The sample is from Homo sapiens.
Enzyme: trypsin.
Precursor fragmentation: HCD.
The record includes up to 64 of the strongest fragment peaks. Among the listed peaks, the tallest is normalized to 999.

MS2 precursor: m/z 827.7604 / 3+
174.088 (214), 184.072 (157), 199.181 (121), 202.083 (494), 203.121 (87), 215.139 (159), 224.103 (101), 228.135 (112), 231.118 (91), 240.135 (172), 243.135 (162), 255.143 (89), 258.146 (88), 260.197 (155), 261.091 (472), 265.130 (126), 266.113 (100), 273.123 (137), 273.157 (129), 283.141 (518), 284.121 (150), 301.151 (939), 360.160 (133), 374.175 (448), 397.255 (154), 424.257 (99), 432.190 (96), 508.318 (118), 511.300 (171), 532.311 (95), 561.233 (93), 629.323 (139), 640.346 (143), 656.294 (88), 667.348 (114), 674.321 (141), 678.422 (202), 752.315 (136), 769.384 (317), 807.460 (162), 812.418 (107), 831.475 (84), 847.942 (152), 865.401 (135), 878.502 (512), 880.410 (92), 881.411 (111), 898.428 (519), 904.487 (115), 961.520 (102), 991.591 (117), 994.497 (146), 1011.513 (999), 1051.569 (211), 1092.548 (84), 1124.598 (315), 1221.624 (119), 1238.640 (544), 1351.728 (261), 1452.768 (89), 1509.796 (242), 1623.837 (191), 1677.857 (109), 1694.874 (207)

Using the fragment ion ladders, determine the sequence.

A precursor at m/z 827.7604 with charge 3+ means a neutral mass of 2480.259 Da.

Here is the y series, read from the C-terminus and starting from water plus a proton (19.018):
y2 260.197: +241.179 = a gap (could be K + L/I, in either order)
y3 397.255: +137.058 = H
y4 511.300: +114.045 = N
y5 640.346: +129.046 = E
y6 769.384: +129.038 = E
y7 898.428: +129.044 = E
y8 1011.513: +113.085 = L/I
y9 1124.598: +113.085 = L/I
y10 1238.640: +114.042 = N
y11 1351.728: +113.088 = L/I
y12 1452.768: +101.040 = T
y13 1509.796: +57.028 = G
y14 1623.837: +114.041 = N
y15 1694.874: +71.037 = A
The last y ion falls 786.39 short of MH+, which corresponds to an unread stretch

We read the b series from the N-terminus, starting from a proton (1.007):
b2 202.083: +201.076 = a gap (could be N + S, in either order)
b3 301.151: +99.068 = V
b4 432.190: +131.039 = M
b5 561.233: +129.043 = E
b6 674.321: +113.088 = L/I

Joining the ladders at b 674.321 and y 1694.874: 113.08 = L/I

So far the sequence reads <201.076>VMELLANGTLNLLEEENH<241.179>, with masses in place of the unread parts. I and L are not distinguished.

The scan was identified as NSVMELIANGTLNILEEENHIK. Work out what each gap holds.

NS accounts for the 201.076 gap (calc. 201.075).
IK accounts for the 241.179 gap (calc. 241.179).
Calculated mass 2480.258 Da; observed 2480.259 Da.

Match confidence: 99%
Assignments:
260.20 y(2)
397.26 y(3)
511.30 y(4)
640.35 y(5)
769.38 y(6)
898.43 y(7)
1011.51 y(8)
1124.60 y(9)
1238.64 y(10)
1351.73 y(11)
1452.77 y(12)
1509.80 y(13)
1623.84 y(14)
812.42 y(14)^2
1694.87 y(15)
847.94 y(15)^2
904.49 y(16)^2
202.08 b(2)
301.15 b(3)
432.19 b(4)
561.23 b(5)
674.32 b(6)
880.41 y(7)-H2O
1221.62 y(10)-NH3
1677.86 y(15)-NH3
184.07 b(2)-H2O
283.14 b(3)-H2O
284.12 b(3)-NH3
174.09 a(2)
273.16 a(3)
203.12 int VM-CO
215.14 int TL
228.14 int LN
231.12 int VM
243.14 int EL
261.09 int ME
360.16 int VME
374.18 int MEL